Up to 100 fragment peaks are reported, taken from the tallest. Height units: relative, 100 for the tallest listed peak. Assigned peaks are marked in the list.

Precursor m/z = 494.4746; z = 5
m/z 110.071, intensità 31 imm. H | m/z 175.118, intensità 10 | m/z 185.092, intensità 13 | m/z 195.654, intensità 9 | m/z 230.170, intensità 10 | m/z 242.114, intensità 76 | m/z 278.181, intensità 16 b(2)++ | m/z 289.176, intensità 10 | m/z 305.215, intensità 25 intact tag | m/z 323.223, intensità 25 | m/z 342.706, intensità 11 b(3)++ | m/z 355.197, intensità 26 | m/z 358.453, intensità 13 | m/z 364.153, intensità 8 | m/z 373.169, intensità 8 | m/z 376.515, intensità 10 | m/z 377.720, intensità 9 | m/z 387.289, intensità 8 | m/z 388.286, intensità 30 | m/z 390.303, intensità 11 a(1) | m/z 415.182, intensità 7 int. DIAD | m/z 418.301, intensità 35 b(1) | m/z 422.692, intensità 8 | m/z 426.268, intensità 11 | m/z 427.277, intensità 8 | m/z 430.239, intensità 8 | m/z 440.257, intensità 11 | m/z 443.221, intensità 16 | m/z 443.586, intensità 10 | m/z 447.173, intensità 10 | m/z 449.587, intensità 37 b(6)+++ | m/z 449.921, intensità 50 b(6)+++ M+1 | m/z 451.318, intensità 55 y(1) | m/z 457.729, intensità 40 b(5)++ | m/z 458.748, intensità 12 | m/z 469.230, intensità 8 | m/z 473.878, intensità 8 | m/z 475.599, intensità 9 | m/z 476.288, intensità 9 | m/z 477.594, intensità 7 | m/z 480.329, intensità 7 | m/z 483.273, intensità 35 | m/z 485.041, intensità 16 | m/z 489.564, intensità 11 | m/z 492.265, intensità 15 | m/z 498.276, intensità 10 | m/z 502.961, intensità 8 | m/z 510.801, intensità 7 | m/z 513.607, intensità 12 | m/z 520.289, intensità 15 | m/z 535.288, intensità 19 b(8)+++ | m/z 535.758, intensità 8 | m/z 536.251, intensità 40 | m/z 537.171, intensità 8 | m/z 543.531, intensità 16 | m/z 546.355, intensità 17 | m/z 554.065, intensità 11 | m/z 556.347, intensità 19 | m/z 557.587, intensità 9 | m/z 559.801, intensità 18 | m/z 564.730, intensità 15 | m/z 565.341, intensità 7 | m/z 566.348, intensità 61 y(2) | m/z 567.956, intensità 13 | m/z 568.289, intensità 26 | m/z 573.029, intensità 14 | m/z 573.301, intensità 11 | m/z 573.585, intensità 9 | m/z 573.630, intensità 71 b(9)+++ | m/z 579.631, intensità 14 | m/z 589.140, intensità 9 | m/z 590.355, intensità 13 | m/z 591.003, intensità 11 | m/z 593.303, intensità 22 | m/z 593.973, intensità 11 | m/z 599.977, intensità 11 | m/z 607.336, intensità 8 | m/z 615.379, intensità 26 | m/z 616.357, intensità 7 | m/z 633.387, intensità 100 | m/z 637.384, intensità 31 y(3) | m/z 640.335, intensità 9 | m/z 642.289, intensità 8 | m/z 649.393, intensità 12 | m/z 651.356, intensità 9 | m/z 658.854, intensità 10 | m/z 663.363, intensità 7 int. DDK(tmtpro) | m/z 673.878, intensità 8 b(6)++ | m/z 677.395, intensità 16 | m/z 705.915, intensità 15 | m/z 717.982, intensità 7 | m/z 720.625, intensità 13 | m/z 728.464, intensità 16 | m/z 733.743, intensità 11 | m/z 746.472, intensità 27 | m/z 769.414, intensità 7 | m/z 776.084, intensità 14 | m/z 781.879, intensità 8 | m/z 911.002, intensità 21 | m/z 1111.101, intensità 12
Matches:
#1 (tmtpro)-LHEDDK(tmtpro)EQDIADK(tmtpro) (confidence 99%)
Mods: a TMTpro tag on the N-terminus, a TMTpro tag on K6 and a TMTpro tag on K13 | Theoretical neutral mass: 2467.3376 Da | Mass error: -0.4 ppm | Share of listed intensity explained: 30% | Measured neutral mass: 2467.337 Da

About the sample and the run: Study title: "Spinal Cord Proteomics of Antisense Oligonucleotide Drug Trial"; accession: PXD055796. Origin (species): Homo sapiens. Sample conditions: run type: fraction series; material: spinal cord tissue; extract: high-pH reversed-phase peptide fraction; fraction: 56. The protease here was trypsin. MS2 spectra: HCD, acquired on Orbitrap Astral.